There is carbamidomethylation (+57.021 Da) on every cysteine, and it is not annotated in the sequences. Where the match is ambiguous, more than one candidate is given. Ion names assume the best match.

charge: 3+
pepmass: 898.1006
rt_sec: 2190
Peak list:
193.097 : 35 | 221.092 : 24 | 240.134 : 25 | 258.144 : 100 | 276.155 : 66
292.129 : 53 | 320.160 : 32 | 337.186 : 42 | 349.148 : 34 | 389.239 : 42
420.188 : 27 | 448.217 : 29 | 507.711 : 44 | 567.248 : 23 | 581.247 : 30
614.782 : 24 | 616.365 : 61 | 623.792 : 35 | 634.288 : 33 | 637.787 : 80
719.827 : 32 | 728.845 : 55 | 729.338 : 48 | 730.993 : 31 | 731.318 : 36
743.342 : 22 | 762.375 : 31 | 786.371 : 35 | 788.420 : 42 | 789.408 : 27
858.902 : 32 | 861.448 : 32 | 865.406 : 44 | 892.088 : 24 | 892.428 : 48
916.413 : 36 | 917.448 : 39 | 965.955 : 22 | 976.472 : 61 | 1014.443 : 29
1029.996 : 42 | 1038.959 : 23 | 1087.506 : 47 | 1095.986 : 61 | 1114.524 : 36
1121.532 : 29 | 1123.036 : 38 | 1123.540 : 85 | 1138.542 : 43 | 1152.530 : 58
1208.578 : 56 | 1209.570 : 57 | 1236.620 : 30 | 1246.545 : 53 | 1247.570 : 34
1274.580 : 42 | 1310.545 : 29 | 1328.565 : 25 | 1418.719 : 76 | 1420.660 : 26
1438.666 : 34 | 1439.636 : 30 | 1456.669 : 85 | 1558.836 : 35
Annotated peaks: 276.16: y2+, 389.24: y3+, 616.37: y5+, 788.42: y7+, 917.45: y8+, 1121.53: y10+, 1208.58: y11+, 1418.72: y13+, 916.41: y16++, 965.96: y17++, 1030.00: y18++, 1087.51: y19++, 1123.04: y20++, 320.16: b3+, 448.22: b4+, 634.29: b6+, 762.38: b7+, 861.45: b8+, 1014.44: b9+, 507.71: b9++, 581.25: b10++, 1274.58: b11+, 637.79: b11++, 786.37: b14++, 1038.96: b19++, 1095.99: b20++, 1152.53: b21++, 258.14: y2-H2O+, 1114.52: y20-NH3++, 892.09: p-H2O+++, 892.43: p-NH3+++, 193.10: internal GY-CO, 221.09: internal GY, 292.13: internal YQ, 349.15: internal GYQ, 420.19: internal GYQA, 1123.54: y20++ 13C
Likeliest peptide: VGYQADKVDFIPISGFEGDNLIEK + a potassium ion in place of a proton (+37.956 Da) (site open)
Chance of being right: 90%
Source protein: Elongation factor 1-alpha (PF3D7_1357000, Q8I0P6); Taxon: Plasmodium falciparum; Neutral mass: 2691.280 Da

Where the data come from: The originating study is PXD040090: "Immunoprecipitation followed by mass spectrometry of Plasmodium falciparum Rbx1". Sample: Plasmodium falciparum 3D7. Interaction partners of the Plasmodium falciparum RING-box protein Rbx1 were identified by Myc-Trap immunoprecipitation from parasites episomally expressing myc-tagged PfRbx1. Wild type D10 parasites processed the same way served as the control, with three experiments each. The sample: genotype: episomal PfRbx1-myc expression; treatment: Myc-Trap immunoprecipitation; extract: anti-Myc immunoprecipitate eluate. Peptides were produced with trypsin as the protease. Recorded with HCD fragmentation (instrument: Q Exactive HF).